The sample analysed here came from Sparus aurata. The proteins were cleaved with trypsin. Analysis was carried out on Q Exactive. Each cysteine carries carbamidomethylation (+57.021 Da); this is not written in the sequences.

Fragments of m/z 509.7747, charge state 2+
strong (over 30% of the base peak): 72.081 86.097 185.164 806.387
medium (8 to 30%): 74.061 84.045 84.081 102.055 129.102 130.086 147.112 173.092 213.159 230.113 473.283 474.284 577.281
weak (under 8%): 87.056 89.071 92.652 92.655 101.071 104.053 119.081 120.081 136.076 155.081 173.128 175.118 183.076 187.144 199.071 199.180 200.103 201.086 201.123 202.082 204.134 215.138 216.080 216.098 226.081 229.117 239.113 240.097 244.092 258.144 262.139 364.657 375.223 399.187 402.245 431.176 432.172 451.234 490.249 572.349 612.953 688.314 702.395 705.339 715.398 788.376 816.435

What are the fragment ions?
147.112 y1, 262.139 y2, 375.223 y3, 490.249 y4, 577.281 y5, 705.339 y6, 806.387 y7, 213.159 b2, 129.102 y1-H2O, 130.086 y1-NH3, 688.314 y6-NH3, 788.376 y7-H2O, 451.234 y8-H2O^2, 185.164 a2, 187.144 IT-CO internal, 201.123 DL-CO internal, 215.138 IT internal, 216.098 QS internal, 229.117 DL internal, 230.113 TQ internal, 431.176 SDLD internal, 432.172 TQSD internal, 72.081 imm V, 74.061 imm T, 84.045 imm Q-NH3, 84.081 imm K-NH3, 86.097 imm L/I, 101.071 imm Q

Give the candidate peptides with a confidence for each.
VITQSDLDK (0.99)